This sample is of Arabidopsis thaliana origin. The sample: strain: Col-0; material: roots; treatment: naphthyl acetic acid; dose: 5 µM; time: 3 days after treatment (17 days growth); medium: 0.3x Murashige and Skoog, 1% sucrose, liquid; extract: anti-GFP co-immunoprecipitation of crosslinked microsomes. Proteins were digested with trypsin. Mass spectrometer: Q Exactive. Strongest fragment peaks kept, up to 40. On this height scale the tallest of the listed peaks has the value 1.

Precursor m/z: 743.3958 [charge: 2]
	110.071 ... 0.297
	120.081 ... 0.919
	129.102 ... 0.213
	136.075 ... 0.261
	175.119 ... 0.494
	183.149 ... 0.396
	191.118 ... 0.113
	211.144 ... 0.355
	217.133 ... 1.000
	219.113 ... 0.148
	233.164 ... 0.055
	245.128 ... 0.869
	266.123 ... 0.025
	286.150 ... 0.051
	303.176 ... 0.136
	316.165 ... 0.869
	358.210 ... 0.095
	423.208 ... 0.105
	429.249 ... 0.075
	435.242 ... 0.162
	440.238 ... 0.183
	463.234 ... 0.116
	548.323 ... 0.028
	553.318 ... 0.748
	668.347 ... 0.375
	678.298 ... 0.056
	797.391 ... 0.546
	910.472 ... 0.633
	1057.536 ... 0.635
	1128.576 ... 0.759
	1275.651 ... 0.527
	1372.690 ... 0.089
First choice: IPFAFLEDIHQR, 99%
Modified residues: none; Chemical formula: C70H104N18O18; Error: -0.4 ppm; Matched intensity: 93%; Bond coverage: 11 of 11; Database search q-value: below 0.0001; Protein: Vesicle-associated membrane protein 711 (VAMP711, O49377); Organism: Arabidopsis thaliana; Order not fixed by the main ion series: none
Assignments:
	110.071 ... 0.297 = immonium H
	120.081 ... 0.919 = immonium F
	129.102 ... 0.213 = n/a
	136.075 ... 0.261 = n/a
	175.119 ... 0.494 = y1
	183.149 ... 0.396 = a2
	191.118 ... 0.113 = internal FA-CO
	211.144 ... 0.355 = b2
	217.133 ... 1.000 = internal PF-CO
	219.113 ... 0.148 = internal FA
	233.164 ... 0.055 = n/a
	245.128 ... 0.869 = internal PF
	266.123 ... 0.025 = internal HQ
	286.150 ... 0.051 = y2-NH3
	303.176 ... 0.136 = y2
	316.165 ... 0.869 = internal PFA
	358.210 ... 0.095 = b3
	423.208 ... 0.105 = y3-NH3
	429.249 ... 0.075 = b4
	435.242 ... 0.162 = n/a
	440.238 ... 0.183 = y3
	463.234 ... 0.116 = internal PFAF
	548.323 ... 0.028 = n/a
	553.318 ... 0.748 = y4
	668.347 ... 0.375 = y5
	678.298 ... 0.056 = n/a
	797.391 ... 0.546 = y6
	910.472 ... 0.633 = y7
	1057.536 ... 0.635 = y8
	1128.576 ... 0.759 = y9
	1275.651 ... 0.527 = y10
	1372.690 ... 0.089 = y11